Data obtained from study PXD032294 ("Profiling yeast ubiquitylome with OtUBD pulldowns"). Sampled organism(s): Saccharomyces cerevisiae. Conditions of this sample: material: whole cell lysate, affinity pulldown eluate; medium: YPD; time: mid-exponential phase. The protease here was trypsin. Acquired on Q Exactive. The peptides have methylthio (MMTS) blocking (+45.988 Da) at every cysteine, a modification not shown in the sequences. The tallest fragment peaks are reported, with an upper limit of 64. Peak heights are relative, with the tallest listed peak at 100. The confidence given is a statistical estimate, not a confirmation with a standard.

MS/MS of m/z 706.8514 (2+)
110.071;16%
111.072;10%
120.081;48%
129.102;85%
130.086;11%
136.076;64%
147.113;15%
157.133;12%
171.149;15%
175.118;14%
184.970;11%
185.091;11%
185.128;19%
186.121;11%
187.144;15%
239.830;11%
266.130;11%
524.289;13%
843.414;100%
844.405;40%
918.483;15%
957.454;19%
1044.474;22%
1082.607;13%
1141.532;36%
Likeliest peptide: LASPSNPNFFYR
Conf.: 0.99
Mods: none; Molecular formula: C66H93N17O18; Monoisotopic mass: 1411.6884 Da; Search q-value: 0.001; Measured neutral mass: 1411.688 Da; Order not shown by the fragments: L1-A2, P4-S5, P7-Y11
Assignments: F immonium at 120.081 | Y immonium at 136.076 | a2+ at 157.133 | y1+ at 175.118 | internal-SP at 185.091 | b2+ at 185.128 | y6+ at 843.414 | y7+ at 957.454 | y9+ at 1141.532